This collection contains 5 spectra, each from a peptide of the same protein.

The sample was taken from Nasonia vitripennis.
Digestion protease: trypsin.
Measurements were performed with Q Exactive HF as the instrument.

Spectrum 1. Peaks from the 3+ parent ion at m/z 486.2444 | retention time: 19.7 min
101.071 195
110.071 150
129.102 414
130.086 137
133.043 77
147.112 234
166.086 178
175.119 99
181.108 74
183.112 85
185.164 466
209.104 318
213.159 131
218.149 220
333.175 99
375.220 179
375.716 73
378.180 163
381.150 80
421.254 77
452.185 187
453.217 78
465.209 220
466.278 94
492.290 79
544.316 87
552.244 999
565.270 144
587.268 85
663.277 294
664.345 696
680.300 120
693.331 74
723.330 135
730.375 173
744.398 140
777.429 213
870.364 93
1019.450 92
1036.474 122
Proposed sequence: VIAHAGDLQSSC(cam)AK - near certain, 99%
Fragment assignments: 101.071 -> immonium Q | 110.071 -> immonium H | 129.102 -> y1-H2O | 130.086 -> y1-NH3 | 133.043 -> immonium C(cam) | 147.112 -> y1 | 181.108 -> internal AH-CO | 185.164 -> a2 | 209.104 -> internal AH | 213.159 -> b2 | 218.149 -> y2 | 378.180 -> y3 | 381.150 -> internal HAGD | 421.254 -> b4 | 465.209 -> y4 | 492.290 -> b5 | 552.244 -> y5 | 587.268 -> y11^2 | 663.277 -> y6-NH3 | 664.345 -> b7 | 680.300 -> y6 | 777.429 -> b8 | 1019.450 -> y10-NH3 | 1036.474 -> y10

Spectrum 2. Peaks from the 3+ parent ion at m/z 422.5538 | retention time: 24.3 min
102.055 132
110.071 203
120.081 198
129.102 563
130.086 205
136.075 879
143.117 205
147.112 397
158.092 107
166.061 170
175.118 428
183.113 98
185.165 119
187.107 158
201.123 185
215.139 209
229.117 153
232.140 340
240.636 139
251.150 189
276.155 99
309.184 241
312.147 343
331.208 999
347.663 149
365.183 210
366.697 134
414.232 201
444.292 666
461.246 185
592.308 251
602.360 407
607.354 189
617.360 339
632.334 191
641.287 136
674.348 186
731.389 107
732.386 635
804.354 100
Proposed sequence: QKADESYIVGR - near certain, 99%
Fragment assignments: 102.055 -> immonium E | 120.081 -> b2-H2O^2 | 136.075 -> immonium Y | 158.092 -> y1-NH3 | 175.118 -> y1 | 232.140 -> y2 | 331.208 -> y3 | 444.292 -> y4 | 607.354 -> y5 | 641.287 -> b6-H2O | 804.354 -> b7-H2O

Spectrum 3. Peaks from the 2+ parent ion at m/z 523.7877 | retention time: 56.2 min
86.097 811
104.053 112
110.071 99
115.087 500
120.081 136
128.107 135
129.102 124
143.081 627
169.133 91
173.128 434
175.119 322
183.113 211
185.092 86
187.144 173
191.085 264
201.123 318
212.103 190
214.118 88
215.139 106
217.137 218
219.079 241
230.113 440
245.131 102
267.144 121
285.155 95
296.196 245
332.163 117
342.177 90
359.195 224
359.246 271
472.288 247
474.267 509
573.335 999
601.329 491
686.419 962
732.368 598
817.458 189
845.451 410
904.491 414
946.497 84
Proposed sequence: AASMLVDAIR - near certain, 99%
Fragment assignments: 86.097 -> immonium L/I | 104.053 -> immonium M | 115.087 -> a2 | 143.081 -> b2 | 175.119 -> y1 | 191.085 -> internal SM-CO | 212.103 -> b3-H2O | 217.137 -> internal ML-CO | 219.079 -> internal SM | 230.113 -> b3 | 245.131 -> internal ML | 332.163 -> internal SML | 474.267 -> y4 | 573.335 -> y5 | 686.419 -> y6 | 817.458 -> y7 | 904.491 -> y8

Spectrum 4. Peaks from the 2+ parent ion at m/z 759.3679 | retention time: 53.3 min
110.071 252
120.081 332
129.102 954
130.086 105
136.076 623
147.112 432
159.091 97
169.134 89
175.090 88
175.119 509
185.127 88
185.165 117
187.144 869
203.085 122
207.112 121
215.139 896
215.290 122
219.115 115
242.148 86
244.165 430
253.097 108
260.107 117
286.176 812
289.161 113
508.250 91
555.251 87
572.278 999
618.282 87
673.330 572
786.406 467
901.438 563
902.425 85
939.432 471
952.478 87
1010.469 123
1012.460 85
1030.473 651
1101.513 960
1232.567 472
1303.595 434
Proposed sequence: TLAMAEDLTPNGER - near certain, 99%
Fragment assignments: 175.090 -> internal AM-CO | 175.119 -> y1 | 185.127 -> internal LA | 187.144 -> a2 | 203.085 -> internal AM | 215.139 -> b2 | 286.176 -> b3 | 555.251 -> y5-NH3 | 572.278 -> y5 | 673.330 -> y6 | 786.406 -> y7 | 901.438 -> y8 | 1012.460 -> y9-H2O | 1030.473 -> y9 | 1101.513 -> y10 | 1232.567 -> y11 | 1303.595 -> y12

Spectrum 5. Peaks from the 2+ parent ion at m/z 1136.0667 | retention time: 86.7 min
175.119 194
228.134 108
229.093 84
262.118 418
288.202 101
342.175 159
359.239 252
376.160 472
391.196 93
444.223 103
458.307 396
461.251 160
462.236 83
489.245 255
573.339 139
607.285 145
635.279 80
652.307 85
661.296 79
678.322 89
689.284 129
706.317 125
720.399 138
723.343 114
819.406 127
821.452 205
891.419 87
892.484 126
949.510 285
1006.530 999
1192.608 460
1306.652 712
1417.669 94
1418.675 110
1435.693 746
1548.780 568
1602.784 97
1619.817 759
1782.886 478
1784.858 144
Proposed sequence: FNNLYALENWGGATFDVALR - near certain, 99%
Fragment assignments: 175.119 -> y1 | 228.134 -> internal NL | 229.093 -> internal NN | 262.118 -> b2 | 288.202 -> y2 | 342.175 -> internal NNL | 359.239 -> y3 | 376.160 -> b3 | 391.196 -> internal NLY | 458.307 -> y4 | 461.251 -> a4 | 462.236 -> internal NLYA | 489.245 -> b4 | 573.339 -> y5 | 635.279 -> b5-NH3 | 652.307 -> b5 | 706.317 -> b6-NH3 | 720.399 -> y6 | 723.343 -> b6 | 819.406 -> b7-NH3 | 821.452 -> y7 | 892.484 -> y8 | 949.510 -> y9 | 1006.530 -> y10 | 1192.608 -> y11 | 1306.652 -> y12 | 1418.675 -> y13-NH3 | 1435.693 -> y13 | 1548.780 -> y14 | 1602.784 -> y15-NH3 | 1619.817 -> y15 | 1782.886 -> y16

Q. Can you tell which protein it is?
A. Pyruvate carboxylase (100115516, A0A7M7TEM9).

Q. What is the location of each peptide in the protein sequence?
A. QKADESYIVGR (78-88), VIAHAGDLQSSCAK (429-442), FNNLYALENWGGATFDVALR (616-635), AASMLVDAIR (769-778), TLAMAEDLTPNGER (1079-1092).

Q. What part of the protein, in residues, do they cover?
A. Covered residues: 69/1196 (6%).